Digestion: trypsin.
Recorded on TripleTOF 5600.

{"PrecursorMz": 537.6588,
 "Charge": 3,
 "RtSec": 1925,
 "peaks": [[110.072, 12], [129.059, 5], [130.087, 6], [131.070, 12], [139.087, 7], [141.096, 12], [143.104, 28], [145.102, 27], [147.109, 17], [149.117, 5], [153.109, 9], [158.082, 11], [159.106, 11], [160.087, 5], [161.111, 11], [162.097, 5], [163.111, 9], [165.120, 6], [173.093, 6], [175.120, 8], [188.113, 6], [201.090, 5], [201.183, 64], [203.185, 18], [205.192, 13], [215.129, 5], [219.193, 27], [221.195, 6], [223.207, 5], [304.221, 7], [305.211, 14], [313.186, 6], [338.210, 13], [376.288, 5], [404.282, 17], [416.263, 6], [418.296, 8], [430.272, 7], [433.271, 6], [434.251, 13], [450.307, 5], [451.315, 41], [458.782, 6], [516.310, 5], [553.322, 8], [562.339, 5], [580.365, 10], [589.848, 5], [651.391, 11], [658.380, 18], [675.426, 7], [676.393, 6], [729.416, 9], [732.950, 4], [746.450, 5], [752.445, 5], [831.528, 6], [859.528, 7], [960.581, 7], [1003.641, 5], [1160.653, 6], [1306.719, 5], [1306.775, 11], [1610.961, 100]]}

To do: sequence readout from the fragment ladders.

Given a precursor m/z of 537.6588 and a charge of 3+, the neutral mass equals 1609.955 Da.

y series from the C-terminal end, starting value H2O + H+ (19.018):
y1 451.315: +432.297 = K(+304.21)
y2 580.365: +129.050 = E
y3 651.391: +71.026 = A
y4 752.445: +101.054 = T
From the last y ion to the intact peptide (MH+): 858.52 = an open gap

b series, reading in from the N-terminus, initial value a proton (1.007):
b1 404.282: +403.275 = V with the terminal +304.21
b? 746.450: +342.168 = perhaps R + W (order unknown)
b? 859.528: +113.078 = L/I
b? 960.581: +101.053 = T
b? 1160.653: +200.072 = perhaps A + E (order unknown)
Taking water and the last b ion from MH+ leaves 432.30 = K(+304.21)

These steps get as far as [iTRAQ8plex]-V<gap 342.168>LTAEK[iTRAQ8plex], leaving the gaps open. L = Leu or Ile.

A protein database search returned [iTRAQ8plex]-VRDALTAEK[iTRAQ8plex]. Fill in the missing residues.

RDA accounts for the 342.168 gap (calc. 342.165).
Peptide mass: 1609.961 Da (calculated).

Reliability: 0.99
Peak assignments:
intact tag	305.211
b3++	338.210
a1	376.288
b1	404.282
b5++	430.272
y5++	433.271
y1	451.315
b7++	516.310
y2	580.365
y3	651.391
b3-NH3	658.380
b4-NH3	729.416
b4	746.450
y4	752.445
b5	859.528
b6	960.581
b8	1160.653
prec	1610.961